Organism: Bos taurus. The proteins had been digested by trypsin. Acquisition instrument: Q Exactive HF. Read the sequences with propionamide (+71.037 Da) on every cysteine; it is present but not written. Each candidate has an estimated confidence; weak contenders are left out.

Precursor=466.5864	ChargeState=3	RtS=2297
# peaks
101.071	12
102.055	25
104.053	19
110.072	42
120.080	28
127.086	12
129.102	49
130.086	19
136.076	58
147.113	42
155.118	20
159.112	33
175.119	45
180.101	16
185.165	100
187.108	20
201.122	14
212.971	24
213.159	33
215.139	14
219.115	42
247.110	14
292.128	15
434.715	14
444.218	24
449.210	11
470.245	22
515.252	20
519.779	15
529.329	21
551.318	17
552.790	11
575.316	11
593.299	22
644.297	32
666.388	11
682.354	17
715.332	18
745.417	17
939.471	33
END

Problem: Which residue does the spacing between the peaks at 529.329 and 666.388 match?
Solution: The gap amounts to 137.059; the matching residue is histidine (H) at residue mass 137.059.

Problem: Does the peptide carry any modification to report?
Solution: Yes, the peptide carries oxidation on M3.

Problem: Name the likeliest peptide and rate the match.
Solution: VIM(+15.99)VTGDHPITAK (near certain, 99%)

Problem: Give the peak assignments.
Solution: 104.053 Imm-M; 110.072 Imm-H; 129.102 y1-H2O; 130.086 y1-NH3; 147.113 y1; 185.165 a2; 201.122 y2-NH3; 213.159 b2; 470.245 y9(2+); 519.779 y10(2+); 529.329 y5; 593.299 y11(2+); 666.388 y6; 939.471 y9
Apparently also in the isolation window: SRAEAEAMYQIK (3+), giving 444.218 b4; 515.252 b5; 551.318 y4; 644.297 b6; 682.354 y5; 715.332 b7